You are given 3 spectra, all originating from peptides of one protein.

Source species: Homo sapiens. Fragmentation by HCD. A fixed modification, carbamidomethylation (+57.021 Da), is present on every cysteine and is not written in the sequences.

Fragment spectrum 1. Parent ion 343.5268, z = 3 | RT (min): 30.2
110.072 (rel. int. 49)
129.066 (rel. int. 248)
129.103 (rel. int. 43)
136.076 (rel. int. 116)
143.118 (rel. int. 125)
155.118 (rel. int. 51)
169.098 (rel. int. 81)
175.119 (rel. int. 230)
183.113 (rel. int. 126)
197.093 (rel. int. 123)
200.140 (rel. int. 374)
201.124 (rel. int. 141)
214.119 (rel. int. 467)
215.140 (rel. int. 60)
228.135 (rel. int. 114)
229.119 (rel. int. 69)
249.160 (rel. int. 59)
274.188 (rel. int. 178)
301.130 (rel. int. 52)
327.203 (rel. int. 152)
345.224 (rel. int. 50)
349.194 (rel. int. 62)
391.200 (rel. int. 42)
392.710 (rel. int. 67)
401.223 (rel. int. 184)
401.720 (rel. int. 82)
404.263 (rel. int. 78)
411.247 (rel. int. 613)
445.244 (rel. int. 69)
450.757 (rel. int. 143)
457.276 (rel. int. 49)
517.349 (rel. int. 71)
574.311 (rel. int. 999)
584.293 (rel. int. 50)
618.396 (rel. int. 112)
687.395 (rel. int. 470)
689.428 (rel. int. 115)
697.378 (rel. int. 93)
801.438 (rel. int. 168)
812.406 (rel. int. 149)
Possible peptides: {"GAVNLYHVR": "almost certain, 99%"}
Peak identities:
  574.311 y4
  411.247 y3
  687.395 y5
  214.119 internal-VN
  200.140 a3
  129.066 b2
  175.119 y1
  401.223 y6^2+
  274.188 y2
  801.438 y6
  327.203 internal-VNL
  450.757 y7^2+
  136.076 Imm-Y
  228.135 b3
  392.710 y6-17^2+
  301.130 internal-YH
  110.072 Imm-H
  391.200 internal-NLY

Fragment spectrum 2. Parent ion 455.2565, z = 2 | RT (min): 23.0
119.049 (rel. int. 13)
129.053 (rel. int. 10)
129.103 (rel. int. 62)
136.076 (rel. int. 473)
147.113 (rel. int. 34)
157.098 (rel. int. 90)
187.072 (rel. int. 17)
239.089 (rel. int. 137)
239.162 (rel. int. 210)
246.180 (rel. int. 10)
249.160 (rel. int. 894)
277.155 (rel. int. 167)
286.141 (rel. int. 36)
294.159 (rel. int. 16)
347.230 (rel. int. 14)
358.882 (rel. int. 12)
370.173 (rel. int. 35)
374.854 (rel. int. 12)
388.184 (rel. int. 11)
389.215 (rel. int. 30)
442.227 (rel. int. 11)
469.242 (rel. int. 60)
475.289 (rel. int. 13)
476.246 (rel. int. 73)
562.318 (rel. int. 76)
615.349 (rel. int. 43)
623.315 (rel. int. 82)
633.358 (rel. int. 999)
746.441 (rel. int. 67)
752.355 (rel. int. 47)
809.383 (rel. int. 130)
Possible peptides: {"YIASQTVK": "almost certain, 99%"}
Peak identities:
  633.358 y6
  249.160 a2
  136.076 Imm-Y
  277.155 b2
  562.318 y5
  746.441 y7
  129.103 y1-18
  615.349 y6-18
  147.113 y1
  347.230 y3
  475.289 y4
  388.184 internal-ASQT
  246.180 y2

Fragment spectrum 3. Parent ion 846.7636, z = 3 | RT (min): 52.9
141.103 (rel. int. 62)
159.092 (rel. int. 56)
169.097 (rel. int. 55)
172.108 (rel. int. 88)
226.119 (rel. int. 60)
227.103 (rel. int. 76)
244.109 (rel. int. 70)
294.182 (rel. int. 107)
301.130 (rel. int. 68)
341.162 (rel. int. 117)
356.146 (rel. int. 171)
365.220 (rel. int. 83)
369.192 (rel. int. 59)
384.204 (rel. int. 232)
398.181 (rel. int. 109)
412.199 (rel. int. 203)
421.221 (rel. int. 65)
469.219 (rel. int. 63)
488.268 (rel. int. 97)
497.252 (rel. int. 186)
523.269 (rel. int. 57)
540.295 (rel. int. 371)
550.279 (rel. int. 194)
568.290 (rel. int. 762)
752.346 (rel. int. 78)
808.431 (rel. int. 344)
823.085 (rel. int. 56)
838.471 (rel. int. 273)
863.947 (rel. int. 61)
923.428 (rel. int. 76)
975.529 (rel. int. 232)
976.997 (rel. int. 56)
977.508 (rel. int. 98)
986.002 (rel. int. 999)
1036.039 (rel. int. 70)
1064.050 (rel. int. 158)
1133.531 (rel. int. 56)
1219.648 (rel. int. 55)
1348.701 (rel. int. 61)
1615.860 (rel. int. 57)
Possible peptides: {"APGWGVPEEPGIEMLHGTTTLAFK": "almost certain, 99%"}
Peak identities:
  986.002 y18^2+
  568.290 b6
  540.295 a6
  808.431 y15^2+
  838.471 y8
  384.204 a4
  975.529 y9
  412.199 b4
  550.279 b6-18
  497.252 internal-PGWGV
  356.146 internal-PEE
  1064.050 y20^2+
  341.162 internal-PGW
  398.181 internal-PGWG
  294.182 y2
  488.268 y9^2+
  365.220 y3
  227.103 internal-PE
  923.428 b9
  244.109 internal-GW
  301.130 internal-GWG
  469.219 b5
  141.103 a2
  863.947 y16-18^2+
  1348.701 y12
  226.119 b3
  1615.860 y15
  976.997 y18-18^2+
  159.092 Imm-W
  823.085 y23^3+
  169.097 b2
  1219.648 y11

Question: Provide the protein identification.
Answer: Proteasome subunit beta type-5 (PSMB5, P28074).

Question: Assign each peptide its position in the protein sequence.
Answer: APGWGVPEEPGIEMLHGTTTLAFK (43-66), YIASQTVK (84-91), GAVNLYHVR (231-239).

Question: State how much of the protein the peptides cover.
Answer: Coverage = 41/263 residues = 16%.